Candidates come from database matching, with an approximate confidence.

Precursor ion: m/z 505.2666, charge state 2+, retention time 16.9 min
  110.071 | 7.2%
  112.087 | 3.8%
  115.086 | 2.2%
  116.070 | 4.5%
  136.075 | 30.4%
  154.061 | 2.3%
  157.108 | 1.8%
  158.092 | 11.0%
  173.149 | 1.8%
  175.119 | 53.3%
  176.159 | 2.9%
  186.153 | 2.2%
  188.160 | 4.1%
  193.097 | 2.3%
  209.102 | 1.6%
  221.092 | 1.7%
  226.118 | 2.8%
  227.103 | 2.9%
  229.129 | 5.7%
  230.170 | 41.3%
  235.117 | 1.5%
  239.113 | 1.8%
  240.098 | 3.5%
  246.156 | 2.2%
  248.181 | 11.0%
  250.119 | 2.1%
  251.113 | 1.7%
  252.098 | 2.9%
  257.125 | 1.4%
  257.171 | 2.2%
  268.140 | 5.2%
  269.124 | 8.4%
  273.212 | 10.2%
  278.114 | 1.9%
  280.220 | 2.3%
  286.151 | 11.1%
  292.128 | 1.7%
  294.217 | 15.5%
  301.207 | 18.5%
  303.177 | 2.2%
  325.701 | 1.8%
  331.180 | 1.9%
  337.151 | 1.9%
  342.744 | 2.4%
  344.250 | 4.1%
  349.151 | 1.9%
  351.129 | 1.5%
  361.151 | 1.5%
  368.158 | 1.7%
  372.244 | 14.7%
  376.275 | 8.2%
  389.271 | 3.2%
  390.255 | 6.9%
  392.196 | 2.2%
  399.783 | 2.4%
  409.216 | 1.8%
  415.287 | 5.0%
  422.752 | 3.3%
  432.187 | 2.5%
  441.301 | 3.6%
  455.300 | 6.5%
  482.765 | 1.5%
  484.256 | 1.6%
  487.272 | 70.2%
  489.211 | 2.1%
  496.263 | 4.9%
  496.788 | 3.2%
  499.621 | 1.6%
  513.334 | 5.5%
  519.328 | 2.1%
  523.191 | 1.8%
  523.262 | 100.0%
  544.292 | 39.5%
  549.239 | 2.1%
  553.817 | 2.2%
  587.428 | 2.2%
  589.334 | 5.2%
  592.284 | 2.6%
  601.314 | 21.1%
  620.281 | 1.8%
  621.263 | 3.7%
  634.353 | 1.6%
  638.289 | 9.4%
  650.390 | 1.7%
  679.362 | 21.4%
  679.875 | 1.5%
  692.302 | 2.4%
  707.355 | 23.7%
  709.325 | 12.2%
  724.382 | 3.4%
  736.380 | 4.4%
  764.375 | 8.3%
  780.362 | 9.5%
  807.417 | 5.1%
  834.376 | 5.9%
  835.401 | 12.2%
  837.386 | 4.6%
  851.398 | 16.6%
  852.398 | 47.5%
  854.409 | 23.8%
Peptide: [TMT6plex]-AADGYQR - very strong, 99%
Formula: C40[13C]4H69N12[15N]O14 | Precursor mass error: -0.5 ppm | Backbone bonds with an ion: 6 of 6 | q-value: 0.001 | Neutral mass: 1008.519 Da | Residues the ladder does not order: none
Ions assigned:
| m/z | ion |
|---|---|
| 112.087 | imm(R-NH3) |
| 136.075 | imm(Y) |
| 157.108 | y1-H2O |
| 158.092 | y1-NH3 |
| 175.119 | y1 |
| 193.097 | int(GY-CO) |
| 221.092 | int(GY) |
| 230.170 | cleaved tag |
| 273.212 | a1 |
| 286.151 | y2-NH3 |
| 292.128 | int(YQ) |
| 301.207 | b1 |
| 303.177 | y2 |
| 344.250 | a2 |
| 349.151 | int(GYQ) |
| 372.244 | b2 |
| 487.272 | b3 |
| 496.263 | parent-H2O++ |
| 523.262 | y4 |
| 544.292 | b4 |
| 620.281 | y5-H2O |
| 621.263 | y5-NH3 |
| 638.289 | y5 |
| 679.362 | a5 |
| 692.302 | y6-NH3 |
| 707.355 | b5 |
| 709.325 | y6 |

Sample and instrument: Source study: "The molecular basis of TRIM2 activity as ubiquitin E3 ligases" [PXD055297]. The study's record names Homo sapiens and Mus musculus. Recorded for this sample: method: TMT isobaric labelling, high pH reversed-phase fractionation, nanoLC-MS/MS DDA; fraction: fraction 3. Proteolytic enzyme: trypsin. Method used for fragmentation: HCD.